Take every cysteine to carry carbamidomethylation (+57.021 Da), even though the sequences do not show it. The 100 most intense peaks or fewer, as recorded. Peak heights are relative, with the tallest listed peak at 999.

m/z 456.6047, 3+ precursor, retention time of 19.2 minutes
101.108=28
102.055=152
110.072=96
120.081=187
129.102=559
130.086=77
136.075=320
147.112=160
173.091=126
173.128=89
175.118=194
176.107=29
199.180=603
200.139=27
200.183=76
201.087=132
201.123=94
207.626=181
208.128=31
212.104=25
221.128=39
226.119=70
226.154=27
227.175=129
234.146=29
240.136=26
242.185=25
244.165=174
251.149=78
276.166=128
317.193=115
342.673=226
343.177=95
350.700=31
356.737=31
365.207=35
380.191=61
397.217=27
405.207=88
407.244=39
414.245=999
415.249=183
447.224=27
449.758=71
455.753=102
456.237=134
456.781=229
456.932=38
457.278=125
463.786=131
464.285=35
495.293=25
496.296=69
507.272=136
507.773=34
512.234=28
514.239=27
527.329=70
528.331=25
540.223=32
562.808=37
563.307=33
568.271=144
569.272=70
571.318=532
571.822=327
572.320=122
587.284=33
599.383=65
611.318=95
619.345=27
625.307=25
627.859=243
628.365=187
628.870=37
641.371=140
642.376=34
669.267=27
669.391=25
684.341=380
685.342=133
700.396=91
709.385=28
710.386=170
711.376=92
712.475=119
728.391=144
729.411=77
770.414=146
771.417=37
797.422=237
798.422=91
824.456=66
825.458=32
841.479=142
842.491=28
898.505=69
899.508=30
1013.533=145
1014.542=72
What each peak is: 175.12 y1 +R | 317.19 y3 +AA | 414.25 y4 +P | 207.63 y4(2+) | 527.33 y5 +L | 641.37 y6 +N | 770.41 y7 +E | 898.51 y8 +K | 449.76 y8(2+) | 1013.53 y9 +D | 507.27 y9(2+) | 571.32 y10(2+) +K | 627.86 y11(2+) +L | 227.18 b2 +IL | 841.48 b7 | 397.22 y4-NH3 | 562.81 y10-NH3(2+) | 619.35 y11-NH3(2+) | 824.46 b7-NH3 | 199.18 a2 | 240.14 internal PAA | 242.19 internal LK | 101.11 K immonium | 102.06 E immonium | 200.18 a2+i | 208.13 y4(2+)+i | 415.25 y4+i | 507.77 y9(2+)+i | 528.33 y5+i | 563.31 y10-NH3(2+)+i | 571.82 y10(2+)+i | 572.32 y10(2+)+2i | 628.37 y11(2+)+i | 628.87 y11(2+)+2i | 642.38 y6+i | 771.42 y7+i | 825.46 b7-NH3+i | 899.51 y8+i | 1014.54 y9+i
Top candidate: ILKDKENLPAAR (secure)
Modifications: none; Elemental formula: C60H106N18O18; Cleavages seen: 10 of 11; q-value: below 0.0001; Precursor neutral mass: 1366.792 Da; Stretches of unproven order: none

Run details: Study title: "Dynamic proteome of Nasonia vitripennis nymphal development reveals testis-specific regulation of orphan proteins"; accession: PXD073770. Sample species: Nasonia vitripennis. Enzyme used for proteolysis: trypsin. Note that the instrument was Q Exactive HF.